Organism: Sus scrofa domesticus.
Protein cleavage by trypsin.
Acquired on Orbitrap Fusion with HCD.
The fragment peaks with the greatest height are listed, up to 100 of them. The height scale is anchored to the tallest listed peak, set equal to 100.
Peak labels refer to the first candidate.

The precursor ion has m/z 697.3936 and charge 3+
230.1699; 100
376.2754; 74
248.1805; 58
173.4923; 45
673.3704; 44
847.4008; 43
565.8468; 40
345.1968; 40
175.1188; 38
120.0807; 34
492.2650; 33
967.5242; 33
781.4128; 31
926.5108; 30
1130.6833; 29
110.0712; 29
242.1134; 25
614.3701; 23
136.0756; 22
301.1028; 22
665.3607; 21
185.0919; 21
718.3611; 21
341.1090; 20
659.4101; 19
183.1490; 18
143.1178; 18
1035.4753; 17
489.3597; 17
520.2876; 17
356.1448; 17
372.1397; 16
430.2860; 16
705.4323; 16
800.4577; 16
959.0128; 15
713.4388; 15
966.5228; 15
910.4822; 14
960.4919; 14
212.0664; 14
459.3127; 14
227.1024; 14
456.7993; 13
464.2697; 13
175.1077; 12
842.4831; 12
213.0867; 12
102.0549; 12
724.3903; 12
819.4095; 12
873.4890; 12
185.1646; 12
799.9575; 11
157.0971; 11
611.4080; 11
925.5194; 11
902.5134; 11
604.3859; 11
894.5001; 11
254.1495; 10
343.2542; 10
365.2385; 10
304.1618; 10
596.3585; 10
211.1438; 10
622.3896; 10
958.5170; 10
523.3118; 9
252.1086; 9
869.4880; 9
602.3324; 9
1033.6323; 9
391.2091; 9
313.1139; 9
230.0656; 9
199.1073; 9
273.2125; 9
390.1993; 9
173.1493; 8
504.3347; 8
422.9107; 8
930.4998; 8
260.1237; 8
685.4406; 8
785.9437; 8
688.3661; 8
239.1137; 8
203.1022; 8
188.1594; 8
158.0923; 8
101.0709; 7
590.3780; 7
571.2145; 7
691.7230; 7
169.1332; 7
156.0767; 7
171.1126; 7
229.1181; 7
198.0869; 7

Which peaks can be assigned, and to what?
230.1699: tag ion; 847.4008: b_5; 565.8468: y_8 2+; 345.1968: b_1; 175.1188: y_1; 120.0807: Imm-F; 492.2650: b_2; 1130.6833: y_8; 718.3611: b_4; 520.2876: y_4; 356.1448: internal PEE; 800.4577: y_12 2+ iso1; 960.4919: b_6; 464.2697: a_2; 102.0549: Imm-E; 819.4095: a_5; 873.4890: y_13 2+; 799.9575: y_12 2+; 611.4080: internal PGVK(tmt); 254.1495: internal PGV; 622.3896: y_9 2+; 1033.6323: y_7; 785.9437: b_10 2+; 158.0923: y_1-NH3; 691.7230: precursor-NH3 3+

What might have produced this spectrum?
(tmt)-DFPEELPGVK(tmt)PFTR - 99%

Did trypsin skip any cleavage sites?
Zero missed sites.